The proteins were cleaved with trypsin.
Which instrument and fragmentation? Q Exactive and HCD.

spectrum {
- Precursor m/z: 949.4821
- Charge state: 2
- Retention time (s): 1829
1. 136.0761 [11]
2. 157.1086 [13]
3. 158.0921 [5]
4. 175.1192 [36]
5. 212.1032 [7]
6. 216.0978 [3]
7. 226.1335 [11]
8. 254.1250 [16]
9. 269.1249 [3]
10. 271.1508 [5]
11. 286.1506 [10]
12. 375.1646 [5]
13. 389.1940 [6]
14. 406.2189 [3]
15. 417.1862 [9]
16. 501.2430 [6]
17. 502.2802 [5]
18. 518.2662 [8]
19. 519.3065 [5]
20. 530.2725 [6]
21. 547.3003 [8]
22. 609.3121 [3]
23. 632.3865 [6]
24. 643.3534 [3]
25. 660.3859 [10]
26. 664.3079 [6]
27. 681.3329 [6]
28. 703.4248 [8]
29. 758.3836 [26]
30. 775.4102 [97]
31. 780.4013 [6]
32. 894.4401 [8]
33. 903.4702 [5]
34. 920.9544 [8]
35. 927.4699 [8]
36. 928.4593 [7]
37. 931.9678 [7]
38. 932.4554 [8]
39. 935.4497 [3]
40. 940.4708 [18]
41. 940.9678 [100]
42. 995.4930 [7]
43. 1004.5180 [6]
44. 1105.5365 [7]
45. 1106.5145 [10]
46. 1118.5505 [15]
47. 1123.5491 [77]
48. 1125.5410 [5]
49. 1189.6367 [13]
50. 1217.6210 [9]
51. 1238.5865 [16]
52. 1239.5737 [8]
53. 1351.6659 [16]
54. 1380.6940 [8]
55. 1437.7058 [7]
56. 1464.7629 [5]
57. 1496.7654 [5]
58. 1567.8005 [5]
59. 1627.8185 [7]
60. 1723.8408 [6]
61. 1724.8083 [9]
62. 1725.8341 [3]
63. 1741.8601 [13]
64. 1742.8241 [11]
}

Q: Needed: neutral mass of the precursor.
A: The neutral mass is 1896.950 Da, from (m/z − 1.00728) × 2.

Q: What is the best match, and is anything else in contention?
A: RNYILDQTNVYGSAQR [almost certain, 99%]

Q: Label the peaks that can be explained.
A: 940.9678 precursor-NH3++ | 775.4102 b6 | 1123.5491 y10 | 175.1192 y1 | 758.3836 b6-NH3 | 940.4708 precursor-H2O++ | 1238.5865 y11 | 254.1250 b2-NH3 | 1351.6659 y12 | 1118.5505 b9 | 157.1086 y1-H2O | 1189.6367 a10 | 1741.8601 y15 | 136.0761 imm. Y | 286.1506 y2-NH3 | 660.3859 b5 | 1106.5145 y10-NH3 | 1724.8083 y15-NH3 | 417.1862 b3-NH3 | 1217.6210 b10 | 1380.6940 b11 | 518.2662 y5 | 894.4401 y8 | 547.3003 b4 | 1105.5365 y10-H2O | 1627.8185 y14 | 995.4930 y9 | 1437.7058 b12 | 530.2725 b4-NH3 | 681.3329 y6 | 664.3079 y6-NH3 | 501.2430 y5-NH3 | 1723.8408 b15 | 1004.5180 b8 | 632.3865 a5 | 780.4013 y7 | 903.4702 b7 | 519.3065 a4 | 271.1508 b2 | 1464.7629 y13 | 158.0921 y1-NH3 | 609.3121 b10++ | 216.0978 TN internal | 406.2189 a3 | 643.3534 b5-NH3

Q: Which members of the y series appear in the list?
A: y1, y5, y6, y7, y8, y9, y10, y11, y12, y13, y14 and y15.

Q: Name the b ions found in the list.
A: b2, b4, b5, b6, b7, b8, b9, b10, b11, b12 and b15.

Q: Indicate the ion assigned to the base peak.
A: The signal at m/z 940.9678 is annotated precursor-NH3++: the whole peptide after loss of ammonia.

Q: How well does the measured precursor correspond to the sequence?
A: Computed m/z 949.4794, giving +2.9 ppm error.